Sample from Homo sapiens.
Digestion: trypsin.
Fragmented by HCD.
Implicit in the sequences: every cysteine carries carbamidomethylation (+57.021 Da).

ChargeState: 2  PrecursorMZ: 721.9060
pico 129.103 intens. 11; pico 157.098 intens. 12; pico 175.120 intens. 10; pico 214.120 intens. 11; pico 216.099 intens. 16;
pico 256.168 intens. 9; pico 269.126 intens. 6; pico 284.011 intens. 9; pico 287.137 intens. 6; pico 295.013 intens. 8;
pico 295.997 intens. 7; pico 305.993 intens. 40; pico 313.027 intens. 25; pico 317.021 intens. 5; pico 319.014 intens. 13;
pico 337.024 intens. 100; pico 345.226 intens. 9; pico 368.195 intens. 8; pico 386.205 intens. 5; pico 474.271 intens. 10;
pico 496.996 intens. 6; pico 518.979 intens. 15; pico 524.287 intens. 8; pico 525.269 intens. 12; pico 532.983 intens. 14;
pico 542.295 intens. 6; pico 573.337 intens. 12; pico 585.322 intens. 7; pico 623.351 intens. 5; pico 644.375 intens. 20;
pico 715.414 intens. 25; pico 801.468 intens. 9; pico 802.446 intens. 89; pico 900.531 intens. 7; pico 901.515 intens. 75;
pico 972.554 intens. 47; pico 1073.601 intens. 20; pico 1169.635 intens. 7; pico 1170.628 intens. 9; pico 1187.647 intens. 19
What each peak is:
y1 +R	175.120
y3 +AV	345.226
y4 +Q[Deamidated]	474.271
y5 +V	573.337
y6 +A	644.375
y7 +A	715.414
y8 +S	802.446
y9 +V	901.515
y10 +A	972.554
y11 +T	1073.601
y12 +N	1187.647
b2 +GV	157.098
b3 +V	256.168
b6 +NTA	542.295
b13	1169.635
y12-17	1170.628
y12-18(2+)	585.322
b6-18	524.287
b6-17	525.269
b7-18	623.351
a2	129.103
int VN	214.120
int NT	216.099
int NTA-18	269.126
int NTA	287.137
int VNTA	386.205
Top candidate: GVVNTAVSAAVQ[Deamidated]AVR (prob. 99%)
Mods: deamidation on Q12
Molecular formula: C61H107N19O21
Matched intensity: 64%
Bonds covered: 13 of 14
From protein: Spermatid perinuclear RNA-binding protein (STRBP, Q96SI9)
Protein positions: 594-608
Protein's organism: Homo sapiens